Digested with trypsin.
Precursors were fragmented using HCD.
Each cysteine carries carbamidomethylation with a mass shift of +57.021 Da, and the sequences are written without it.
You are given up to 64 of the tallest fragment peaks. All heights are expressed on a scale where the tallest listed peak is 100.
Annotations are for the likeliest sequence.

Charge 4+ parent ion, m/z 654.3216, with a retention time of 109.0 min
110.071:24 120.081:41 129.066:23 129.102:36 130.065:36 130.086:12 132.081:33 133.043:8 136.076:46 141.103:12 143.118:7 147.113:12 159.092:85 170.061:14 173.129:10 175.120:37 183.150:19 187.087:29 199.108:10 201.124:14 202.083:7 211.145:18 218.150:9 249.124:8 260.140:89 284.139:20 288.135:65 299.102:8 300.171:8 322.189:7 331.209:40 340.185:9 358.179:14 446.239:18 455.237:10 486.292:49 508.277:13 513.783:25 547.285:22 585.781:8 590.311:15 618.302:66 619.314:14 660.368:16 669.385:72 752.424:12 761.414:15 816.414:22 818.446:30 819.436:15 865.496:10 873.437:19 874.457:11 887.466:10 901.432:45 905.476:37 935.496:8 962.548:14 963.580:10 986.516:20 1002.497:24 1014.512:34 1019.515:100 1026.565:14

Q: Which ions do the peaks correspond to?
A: 175.120 = y1 +R, 322.189 = y2 +F, 669.385 = y5 +PHL, 816.414 = y6 +M[Oxidation], 1026.565 = y8 +PL, 513.783 = y8^2, 455.237 = b4, 618.302 = b5 +Y, 358.179 = b6^2 +P, 901.432 = b7 +W, 1014.512 = b8 +L, 752.424 = y6-CH4SO, 590.311 = a5, 873.437 = a7, 110.071 = immonium H, 120.081 = immonium F, 136.076 = immonium Y, 159.092 = immonium W

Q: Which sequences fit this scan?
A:
1) RNPSYPWLWEDGSPLM[Oxidation]PHLFR, very strong, 99%

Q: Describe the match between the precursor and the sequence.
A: The error is -0.5 ppm relative to the theoretical m/z of 654.3220.